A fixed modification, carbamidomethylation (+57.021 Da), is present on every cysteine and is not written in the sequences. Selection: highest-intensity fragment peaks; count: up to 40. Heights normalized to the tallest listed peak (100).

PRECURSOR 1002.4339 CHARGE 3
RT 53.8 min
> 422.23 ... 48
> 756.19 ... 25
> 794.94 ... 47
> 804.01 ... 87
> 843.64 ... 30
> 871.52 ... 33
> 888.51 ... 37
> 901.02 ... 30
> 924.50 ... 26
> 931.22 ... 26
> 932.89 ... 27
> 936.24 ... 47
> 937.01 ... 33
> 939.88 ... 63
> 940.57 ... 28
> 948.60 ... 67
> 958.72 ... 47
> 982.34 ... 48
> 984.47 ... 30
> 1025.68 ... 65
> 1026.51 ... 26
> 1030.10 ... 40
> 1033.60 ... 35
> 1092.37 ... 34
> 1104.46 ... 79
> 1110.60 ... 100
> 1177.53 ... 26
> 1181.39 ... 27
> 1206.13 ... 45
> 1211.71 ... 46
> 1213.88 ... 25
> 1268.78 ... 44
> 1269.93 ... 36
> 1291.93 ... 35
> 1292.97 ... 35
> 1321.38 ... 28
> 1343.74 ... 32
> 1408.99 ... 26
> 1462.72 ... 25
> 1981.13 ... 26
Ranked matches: {"QWEICDDYPSLQAMGWFNNEVGSMK": 0.90}
Calculated mass: 3004.2830 Da
Explained intensity: 44%
Bond coverage: 8 of 24
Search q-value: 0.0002
Order not fixed by the main ion series: Q1-D7, P9-A13, F17-V21, S23-K25
Interpreted peaks: 1110.60 [b8], 804.01 [b13++], 948.60 [y17++], 1025.68 [y9], 982.34 [b16-H2O++], 422.23 [y4], 794.94 [b13-H2O++], 1211.71 [y10], 1268.78 [y11], 1030.10 [y18++], 1269.93 [y11 iso1], 1321.38 [b22++], 1026.51 [y9 iso1], 1981.13 [b16]

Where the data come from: Species sampled: Mus musculus. Retinas lysed in 8 M urea/ammonium bicarbonate, reduced, alkylated, trypsin digested, C18 desalted; nanoLC (BioZen Peptide XB-C18) with positive ESI on LTQ Orbitrap Velos Pro, data-dependent CID MS/MS, label-free quantification. Proteolysis: trypsin. The instrument used was LTQ Orbitrap Velos. MS2 resolution: low (0.5 m/z tolerance).